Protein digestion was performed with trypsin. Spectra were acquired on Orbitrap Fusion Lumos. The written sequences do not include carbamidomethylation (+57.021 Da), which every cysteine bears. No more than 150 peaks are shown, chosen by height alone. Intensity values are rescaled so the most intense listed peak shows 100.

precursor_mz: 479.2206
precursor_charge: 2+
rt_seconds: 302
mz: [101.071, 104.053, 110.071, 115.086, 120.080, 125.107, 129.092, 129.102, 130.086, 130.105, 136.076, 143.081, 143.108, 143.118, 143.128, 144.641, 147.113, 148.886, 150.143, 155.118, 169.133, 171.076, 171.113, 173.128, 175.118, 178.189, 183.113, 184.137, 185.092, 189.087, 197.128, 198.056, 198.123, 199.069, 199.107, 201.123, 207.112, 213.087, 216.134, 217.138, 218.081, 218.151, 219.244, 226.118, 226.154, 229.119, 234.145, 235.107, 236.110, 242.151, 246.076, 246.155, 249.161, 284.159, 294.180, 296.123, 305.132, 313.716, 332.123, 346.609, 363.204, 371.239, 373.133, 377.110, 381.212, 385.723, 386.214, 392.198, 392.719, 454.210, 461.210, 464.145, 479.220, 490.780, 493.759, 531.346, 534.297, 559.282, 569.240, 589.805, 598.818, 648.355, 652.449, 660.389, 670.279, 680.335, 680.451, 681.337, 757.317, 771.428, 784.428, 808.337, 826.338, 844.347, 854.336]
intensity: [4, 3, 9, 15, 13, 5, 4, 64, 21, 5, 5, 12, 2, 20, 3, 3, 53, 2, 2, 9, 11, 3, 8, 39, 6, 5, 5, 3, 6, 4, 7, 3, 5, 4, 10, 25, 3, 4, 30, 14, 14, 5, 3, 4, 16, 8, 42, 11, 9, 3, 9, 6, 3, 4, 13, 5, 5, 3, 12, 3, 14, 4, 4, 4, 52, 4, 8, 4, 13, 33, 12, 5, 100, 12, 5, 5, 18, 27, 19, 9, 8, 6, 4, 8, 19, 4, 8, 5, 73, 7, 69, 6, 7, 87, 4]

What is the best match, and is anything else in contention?
- LSSTDCFK | 0.99

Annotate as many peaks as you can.
ion	m/z
immonium F	120.080
y1-H2O	129.102
y1-NH3	130.086
y1-H2O M+1	130.105
y1	147.113
a2	173.128
b2-H2O	183.113
b2	201.123
y2	294.180
int. TDC	377.110
y3	454.210
int. STDC	464.145
parent++	479.220
y4	569.240
y5	670.279
y6	757.317
y7-H2O	826.338
y7	844.347

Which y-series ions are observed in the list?
y1, y2, y3, y4, y5, y6 and y7.

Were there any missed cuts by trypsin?
No.